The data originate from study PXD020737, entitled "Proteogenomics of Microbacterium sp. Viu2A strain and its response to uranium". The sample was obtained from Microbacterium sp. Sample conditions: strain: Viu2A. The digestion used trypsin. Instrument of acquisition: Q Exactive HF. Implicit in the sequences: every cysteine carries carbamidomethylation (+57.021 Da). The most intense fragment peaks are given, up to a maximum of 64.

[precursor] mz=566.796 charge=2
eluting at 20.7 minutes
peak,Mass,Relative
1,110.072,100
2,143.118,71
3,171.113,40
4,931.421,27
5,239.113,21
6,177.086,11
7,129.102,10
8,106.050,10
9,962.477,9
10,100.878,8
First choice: AVESIKEQAAS - 90%
Modified residues: none
Molecular formula: C47H81N13O19
Theoretical neutral mass: 1131.5772 Da
Intensity explained: 46%
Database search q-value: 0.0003
Order taken from the database: A1-V2, E3-A9
Assigned peaks:
| m/z | ion |
|---|---|
| 106.05 | y_1 |
| 177.09 | y_2 |
| 962.48 | y_9 |
| 171.11 | b_2 |
| 143.12 | a_2 |